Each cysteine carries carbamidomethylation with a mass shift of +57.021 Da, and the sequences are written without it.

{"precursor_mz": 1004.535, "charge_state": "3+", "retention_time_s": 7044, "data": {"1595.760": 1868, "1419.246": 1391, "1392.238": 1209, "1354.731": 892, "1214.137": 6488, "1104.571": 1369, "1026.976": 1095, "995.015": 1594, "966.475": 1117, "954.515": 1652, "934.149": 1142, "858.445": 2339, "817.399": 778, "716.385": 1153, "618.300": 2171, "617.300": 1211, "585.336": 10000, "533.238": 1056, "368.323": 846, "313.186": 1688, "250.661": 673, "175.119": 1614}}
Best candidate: VLPEPPRAEDQLWTAPELLRDPALER, about even
Precursor neutral mass: 3010.583 Da
Labelled peaks:
* 585.336 = y5
* 1214.137 = b21^2+
* 954.515 = y16^2+
* 175.119 = y1
* 1419.246 = b25^2+
* 1104.571 = b10
* 1354.731 = b24^2+

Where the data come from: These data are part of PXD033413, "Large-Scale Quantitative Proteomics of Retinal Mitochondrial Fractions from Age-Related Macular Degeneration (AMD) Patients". In terms of species, the sample is from Homo sapiens. Conditions of this sample: material: retinal pigment epithelium, organelle-enriched fraction; clinical group: no AMD (Minnesota Grading System stage 1). Digestion was done with trypsin. Measurements were performed with Orbitrap Fusion Lumos as the instrument.